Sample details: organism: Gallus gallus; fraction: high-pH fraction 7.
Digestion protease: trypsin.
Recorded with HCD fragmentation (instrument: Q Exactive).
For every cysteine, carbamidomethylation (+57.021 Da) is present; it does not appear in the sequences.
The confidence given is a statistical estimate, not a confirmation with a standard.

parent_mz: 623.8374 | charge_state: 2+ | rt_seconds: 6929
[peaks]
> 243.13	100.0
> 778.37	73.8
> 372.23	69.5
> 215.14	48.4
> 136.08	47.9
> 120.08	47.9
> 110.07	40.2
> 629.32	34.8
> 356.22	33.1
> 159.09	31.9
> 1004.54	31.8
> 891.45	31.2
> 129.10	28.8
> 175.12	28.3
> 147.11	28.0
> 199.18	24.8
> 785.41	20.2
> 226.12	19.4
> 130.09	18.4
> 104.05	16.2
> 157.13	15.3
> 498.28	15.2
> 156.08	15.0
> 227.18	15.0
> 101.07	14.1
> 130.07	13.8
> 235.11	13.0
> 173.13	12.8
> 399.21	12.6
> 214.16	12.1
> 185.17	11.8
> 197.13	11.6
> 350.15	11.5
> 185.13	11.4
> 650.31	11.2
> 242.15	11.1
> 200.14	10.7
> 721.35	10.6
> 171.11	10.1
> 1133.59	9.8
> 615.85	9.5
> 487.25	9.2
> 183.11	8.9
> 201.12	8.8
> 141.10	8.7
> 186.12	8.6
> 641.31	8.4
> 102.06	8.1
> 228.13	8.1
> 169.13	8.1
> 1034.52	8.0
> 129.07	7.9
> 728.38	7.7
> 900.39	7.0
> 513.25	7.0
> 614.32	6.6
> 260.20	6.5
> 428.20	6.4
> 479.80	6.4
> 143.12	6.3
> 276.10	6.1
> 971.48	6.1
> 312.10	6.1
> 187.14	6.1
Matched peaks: b2 = 243.13 | y7 = 778.37 | y3 = 372.23 | a2 = 215.14 | Y immonium = 136.08 | b3 = 356.22 | y9 = 1004.54 | y8 = 891.45 | y1-H2O = 129.10 | y1 = 147.11 | int LL-CO = 199.18 | int PQ = 226.12 | y1-NH3 = 130.09 | int LL = 227.18 | Q immonium = 101.07 | int AY = 235.11 | y5 = 650.31 | int LGA = 242.15 | y6 = 721.35 | int LG = 171.11 | y10 = 1133.59 | y4 = 487.25 | E immonium = 102.06 | int GA = 129.07 | int LG-CO = 143.12
Candidate peptides: {"IELLGAYDPQK": "99%"}
Modifications: none; Formula: C57H91N13O18; Cleavages seen: 9 of 10; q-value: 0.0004; From protein: Low molecular weight phosphotyrosine protein phosphatase (ACP1, Q5ZKG5); Protein positions: 114-124; Taxon: Gallus gallus; Observed mass: 1245.660 Da; Order not fixed by the main ion series: P9-Q10